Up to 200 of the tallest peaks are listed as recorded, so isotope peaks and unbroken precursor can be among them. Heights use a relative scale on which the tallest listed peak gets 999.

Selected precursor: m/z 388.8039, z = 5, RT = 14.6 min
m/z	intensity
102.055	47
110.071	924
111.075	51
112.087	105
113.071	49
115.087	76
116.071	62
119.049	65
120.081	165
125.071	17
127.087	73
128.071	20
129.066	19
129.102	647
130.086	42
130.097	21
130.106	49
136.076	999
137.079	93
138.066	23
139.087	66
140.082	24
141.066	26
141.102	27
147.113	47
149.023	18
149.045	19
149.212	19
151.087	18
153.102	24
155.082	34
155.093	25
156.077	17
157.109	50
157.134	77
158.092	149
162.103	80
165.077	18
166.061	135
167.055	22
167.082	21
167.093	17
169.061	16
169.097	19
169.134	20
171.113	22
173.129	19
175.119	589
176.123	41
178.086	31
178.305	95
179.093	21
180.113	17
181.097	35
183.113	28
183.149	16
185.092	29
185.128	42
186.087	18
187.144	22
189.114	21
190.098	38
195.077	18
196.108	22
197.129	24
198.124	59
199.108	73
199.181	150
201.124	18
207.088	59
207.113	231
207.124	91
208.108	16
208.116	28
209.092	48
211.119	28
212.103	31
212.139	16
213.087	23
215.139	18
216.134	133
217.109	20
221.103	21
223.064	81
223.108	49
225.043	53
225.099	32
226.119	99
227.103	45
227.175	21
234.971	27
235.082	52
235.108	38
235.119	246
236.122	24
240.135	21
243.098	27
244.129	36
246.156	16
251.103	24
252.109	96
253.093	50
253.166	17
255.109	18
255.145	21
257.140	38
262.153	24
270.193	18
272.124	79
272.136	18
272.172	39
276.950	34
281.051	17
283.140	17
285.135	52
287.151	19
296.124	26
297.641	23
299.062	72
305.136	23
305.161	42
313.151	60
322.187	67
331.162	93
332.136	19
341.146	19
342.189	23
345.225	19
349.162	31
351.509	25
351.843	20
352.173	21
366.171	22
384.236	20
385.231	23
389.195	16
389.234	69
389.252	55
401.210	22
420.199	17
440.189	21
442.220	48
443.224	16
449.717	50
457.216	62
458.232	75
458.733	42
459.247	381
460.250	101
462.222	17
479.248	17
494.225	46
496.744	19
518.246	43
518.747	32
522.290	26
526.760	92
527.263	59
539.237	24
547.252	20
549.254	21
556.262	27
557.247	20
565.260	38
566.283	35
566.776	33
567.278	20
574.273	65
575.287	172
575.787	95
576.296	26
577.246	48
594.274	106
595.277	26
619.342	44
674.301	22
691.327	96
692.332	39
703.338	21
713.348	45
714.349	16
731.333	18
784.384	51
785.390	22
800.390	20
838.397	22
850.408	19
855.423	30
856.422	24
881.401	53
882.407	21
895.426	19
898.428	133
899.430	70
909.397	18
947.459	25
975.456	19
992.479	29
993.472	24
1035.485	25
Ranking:
1. IIAYSKDPHNARDHFR 0.99
Chemical formula: C86H130N28O24 | Theoretical neutral mass: 1938.9813 Da | Intensity explained: 61% | Cleavages seen: 10 of 15 | Protein: Transferrin-like domain-containing protein (O3P69_000894, A0AAW0UVA1) | Protein positions: 809-824 | Precursor neutral mass: 1938.983 Da | Residues the ladder does not order: A3-D7
Annotation: imm(H) = 110.071, imm(H) isotope = 111.075, imm(R-NH3) = 112.087, imm(F) = 120.081, imm(Y) = 136.076, imm(Y) isotope = 137.079, y1-H2O = 157.109, internal IA-CO = 157.134, y1-NH3 = 158.092, y1 = 175.119, y1 isotope = 176.123, internal DP-CO = 185.092, internal IA = 185.128, internal NA = 186.087, internal SK-H2O = 198.124, a2 = 199.181, internal AY-CO = 207.113, internal PH-CO = 207.124, internal AY-CO isotope = 208.116, internal DP = 213.087, internal SK = 216.134, internal YS-CO = 223.108, internal DH-CO = 225.099, b2 = 227.175, internal AY = 235.108, internal PH = 235.119, internal PH isotope = 236.122, y5+++ = 244.129, internal YS = 251.103, internal HN = 252.109, internal DH = 253.093, internal HF-CO = 257.140, internal RD = 272.136, internal HF = 285.135, y2-NH3 = 305.161, internal SKD-H2O = 313.151, y2 = 322.187, internal SKD = 331.162, internal NAR = 342.189, internal PHN = 349.162, y8+++ = 351.509, y8+++ isotope = 351.843, y6++ = 401.210, internal PHNA = 420.199, y3-NH3 = 442.220, y3-NH3 isotope = 443.224, y7-NH3++ = 449.717, internal NARD = 457.216, y7++ = 458.232, y7++ isotope = 458.733, y3 = 459.247, y3 isotope = 460.250, internal HNAR = 479.248, internal YSKD = 494.225, y8-NH3++ = 518.246, y8-NH3++ isotope = 518.747, y8++ = 526.760, y8++ isotope = 527.263, y4-H2O = 556.262, y4-NH3 = 557.247, y9-H2O++ = 566.283, y9-NH3++ = 566.776, y9-NH3++ isotope = 567.278, y4 = 574.273, y9++ = 575.287, y9++ isotope = 575.787, internal PHNAR = 576.296, internal PHNARD = 691.327, internal PHNARD isotope = 692.332, y5-NH3 = 713.348, y5-NH3 isotope = 714.349, y6-NH3 = 784.384, y6-NH3 isotope = 785.390, y7-NH3 = 898.428, y7-NH3 isotope = 899.430, y8-NH3 = 1035.485

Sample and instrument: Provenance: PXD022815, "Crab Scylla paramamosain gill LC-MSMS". Origin (species): Scylla paramamosain. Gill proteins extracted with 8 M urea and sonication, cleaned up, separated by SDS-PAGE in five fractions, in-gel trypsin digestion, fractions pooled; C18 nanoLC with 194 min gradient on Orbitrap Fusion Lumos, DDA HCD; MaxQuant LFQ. The enzyme used for digestion was trypsin. Fragmentation by HCD; spectra measured on Orbitrap Fusion Lumos.